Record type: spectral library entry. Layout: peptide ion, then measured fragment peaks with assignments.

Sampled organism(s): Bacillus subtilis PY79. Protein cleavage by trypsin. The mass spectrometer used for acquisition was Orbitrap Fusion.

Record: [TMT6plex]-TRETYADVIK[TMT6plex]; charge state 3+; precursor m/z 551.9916
<peaks>
110.072 (4)
136.076 (11) imm(Y)
176.160 (3)
188.160 (2)
219.148 (5)
230.171 (19) intact tag
248.182 (7)
259.267 (86)
332.233 (2)
376.277 (30) y1
433.299 (8)
435.294 (5)
487.320 (3) b2
489.362 (25) y2
534.276 (9)
588.368 (4) a3
588.430 (16) y3
599.338 (6) b3-NH3
616.366 (3) b3
656.351 (5)
672.410 (5)
682.375 (5)
689.417 (3)
700.386 (14) b4-NH3
703.458 (9) y4
717.427 (4)
720.347 (4)
748.423 (5)
774.495 (7) y5
808.460 (3)
836.449 (2)
837.579 (3)
852.479 (12) a5
863.449 (6) b5-NH3
880.476 (5) b5
900.522 (3)
908.414 (3)
909.414 (6)
923.517 (8) a6
946.581 (11)
951.513 (6) b6
964.654 (3)
969.539 (4)
992.649 (2)
994.557 (11)
1022.515 (6)
1048.530 (2) b7-H2O
1049.515 (12) b7-NH3
1066.539 (100) b7
1165.608 (13) b8
1250.696 (4) a9
1278.692 (6) b9
1296.705 (2)
1321.684 (2)
1338.711 (5)
1340.705 (3)
1424.802 (2)
1431.867 (4)
1452.812 (4)
1478.815 (6)
1496.838 (39)
1589.996 (7)
1609.937 (4)
1653.964 (43) parent
</peaks>
Confidence: 99%

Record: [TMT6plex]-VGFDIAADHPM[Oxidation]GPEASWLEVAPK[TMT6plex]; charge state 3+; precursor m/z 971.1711
<peaks>
110.072 (20) imm(H)
136.076 (3)
176.160 (5)
178.236 (4)
181.098 (4)
188.160 (5)
225.099 (3)
227.103 (4) int(PE)
230.171 (42) intact tag
235.120 (3) int(HP)
248.182 (8)
259.267 (100)
262.152 (6)
284.125 (4) int(GPE)
298.141 (5) int(PEA)
300.147 (3)
301.245 (9) a1
315.204 (3)
317.176 (3)
329.240 (11) b1
355.162 (3) int(GPEA)
367.230 (4)
376.277 (24) y1
386.261 (5) b2
464.216 (3)
473.330 (76) y2
480.315 (3)
489.185 (4)
492.267 (4)
505.335 (4) a3
533.331 (4) b3
535.254 (3)
544.368 (24) y3
578.306 (9) b9 2+
631.394 (5)
643.379 (3)
643.437 (9) y4
647.356 (3)
648.358 (53) b4
714.416 (4)
733.447 (4) a5
754.468 (4) y5-H2O
761.442 (18) b5
772.479 (12) y5
795.911 (3)
809.910 (5)
832.480 (21) b6
842.478 (5)
845.433 (3)
879.939 (6)
885.564 (10) y6
888.944 (3)
903.517 (13) b7
920.541 (5)
1018.544 (79) b8
1071.643 (4) y7
1127.607 (18) a9
1155.603 (21) b9
1158.675 (5) y8
1335.694 (7) b11-CH4SO
1740.846 (3)
1822.868 (4) b16-H2O
1840.884 (5) b16
1876.085 (3)
</peaks>
Confidence: 99%

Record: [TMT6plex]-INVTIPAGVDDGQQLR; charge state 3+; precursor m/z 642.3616
<peaks>
110.072 (17)
120.081 (7)
136.076 (12)
141.103 (6)
169.098 (6)
175.119 (7) y1
176.160 (6)
188.160 (4)
226.119 (8) int(PAG)
230.171 (45) intact tag
248.182 (14)
259.270 (100)
297.193 (3)
301.245 (3)
313.152 (3)
315.260 (7) a1
329.240 (7)
343.255 (14) b1
376.277 (31)
400.277 (28)
447.314 (16)
457.299 (19) b2
472.298 (3)
473.330 (3)
474.334 (6)
501.325 (28)
504.336 (4)
528.373 (7) a3
529.320 (100)
535.346 (7)
556.367 (17) b3
563.341 (32)
581.342 (3)
582.326 (3)
587.301 (5)
601.344 (22) y5
607.344 (8)
613.388 (5)
614.409 (21)
629.420 (4) a4
639.405 (28) b4-H2O
657.416 (35) b4
664.367 (12)
676.426 (6)
700.386 (3)
716.371 (13) y6
733.448 (4)
752.490 (5) b5-H2O
770.500 (11) b5
777.451 (3)
829.427 (6)
831.398 (16) y7
848.473 (6)
987.488 (18) y9
992.495 (4)
1009.516 (7)
1058.524 (16) y10
1060.603 (3)
1125.596 (3)
1134.568 (4)
1155.577 (16) y11
1304.670 (4)
1510.754 (4)
1765.957 (4)
</peaks>
Confidence: 99%

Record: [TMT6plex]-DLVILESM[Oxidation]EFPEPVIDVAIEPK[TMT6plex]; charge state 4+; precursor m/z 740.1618
<peaks>
102.055 (3) imm(E)
120.081 (6) imm(F)
136.076 (2)
153.066 (2)
157.134 (2)
169.134 (9) int(PV-CO)
197.129 (9) int(PV)
199.108 (3) int(PE-CO)
215.140 (3) int(LE-CO)
227.103 (11) int(PE)
229.119 (2) int(ID)
230.171 (11) intact tag
235.076 (4) int(SM[Oxidation])
243.135 (5) int(LE)
259.268 (26)
277.086 (5) int(M[Oxidation]E)
286.141 (3) int(DVA)
300.120 (2)
310.214 (4) int(PVI)
312.157 (4)
324.157 (5) int(PEP)
328.188 (2) int(VID)
345.199 (4) b1
346.108 (3) int(ESM[Oxidation]-H2O)
364.119 (7) int(ESM[Oxidation])
376.277 (23) y1
395.230 (3)
399.225 (2) int(IDVA)
423.226 (7) int(PEPV)
425.241 (20) int(PVID)
458.283 (9) b2
472.328 (2)
473.330 (100) y2
524.310 (3) int(PVIDV)
529.357 (2) a3
536.310 (3) int(PEPVI)
557.352 (32) b3
584.363 (13) y3-H2O
595.347 (3) int(PVIDVA)
602.373 (18) y3
633.380 (3)
651.337 (8) int(PEPVID)
670.436 (57) b4
715.458 (14) y4
783.521 (37) b5
786.495 (13) y5
821.443 (3)
885.565 (5) y6
912.563 (40) b6
981.585 (13) b7-H2O
999.595 (16) b7
1113.676 (2) y8
1128.617 (6) b8-H2O
1146.627 (2) b8
1193.679 (3)
1211.673 (6) b9-CH4SO
1257.661 (2) b9-H2O
1275.672 (16) b9
1330.765 (5)
1358.748 (2) b10-CH4SO
1394.746 (2) a10
1422.742 (10) b10
1584.843 (3) b12-CH4SO
1648.835 (2) b12
</peaks>
Confidence: 99%